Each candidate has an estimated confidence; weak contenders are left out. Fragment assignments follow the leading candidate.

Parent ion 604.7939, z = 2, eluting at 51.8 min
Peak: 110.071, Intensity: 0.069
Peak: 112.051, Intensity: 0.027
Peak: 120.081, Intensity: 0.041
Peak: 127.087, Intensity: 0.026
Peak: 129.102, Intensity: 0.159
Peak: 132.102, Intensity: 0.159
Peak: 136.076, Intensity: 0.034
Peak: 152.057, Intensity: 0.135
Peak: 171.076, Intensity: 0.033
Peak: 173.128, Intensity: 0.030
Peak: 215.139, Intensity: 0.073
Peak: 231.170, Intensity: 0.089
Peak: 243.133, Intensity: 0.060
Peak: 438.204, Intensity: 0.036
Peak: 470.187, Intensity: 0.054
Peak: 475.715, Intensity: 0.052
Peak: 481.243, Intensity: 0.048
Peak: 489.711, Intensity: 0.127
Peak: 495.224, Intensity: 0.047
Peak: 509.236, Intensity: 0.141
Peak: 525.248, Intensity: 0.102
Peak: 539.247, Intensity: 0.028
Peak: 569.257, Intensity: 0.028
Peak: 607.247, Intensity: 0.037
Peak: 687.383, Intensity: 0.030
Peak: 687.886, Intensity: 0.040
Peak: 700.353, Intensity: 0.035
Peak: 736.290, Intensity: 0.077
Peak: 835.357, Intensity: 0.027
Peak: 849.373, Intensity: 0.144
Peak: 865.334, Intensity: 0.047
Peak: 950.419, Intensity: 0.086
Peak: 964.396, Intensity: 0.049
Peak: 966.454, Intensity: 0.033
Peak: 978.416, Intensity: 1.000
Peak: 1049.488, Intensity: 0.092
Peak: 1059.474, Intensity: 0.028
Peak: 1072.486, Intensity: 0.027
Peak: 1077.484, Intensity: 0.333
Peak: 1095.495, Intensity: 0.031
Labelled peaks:
- imm H, 110.071
- y1, 132.102
- a2, 215.139
- y2, 231.170
- b2, 243.133
- int PGGEE, 470.187
- a4, 481.243
- b9^2+, 489.711
- b4, 509.236
- b10^2+, 539.247
- int PGGEEV, 569.257
- y7, 700.353
- b8, 849.373
- a9, 950.419
- y9, 966.454
- b9, 978.416
- a10, 1049.488
- b10-H2O, 1059.474
- b10, 1077.484
- y10, 1095.495
Top candidate: LEEHPGGEEVL, confident, 99%
Molecular formula: C52H81N13O20
Theoretical neutral mass: 1207.5721 Da
Explained intensity: 72%
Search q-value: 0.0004
Protein match: Cytochrome b5 (CYB5A, P00167)
Position in protein: 41-51
Neutral mass: 1207.573 Da
Order taken from the database: E3-H4, P5-E8

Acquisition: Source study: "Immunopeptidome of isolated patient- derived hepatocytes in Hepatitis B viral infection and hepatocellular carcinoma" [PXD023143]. Derived from Homo sapiens. No protease digestion was performed before the peptides were measured. Instrument = Orbitrap Fusion Lumos; fragmentation = HCD.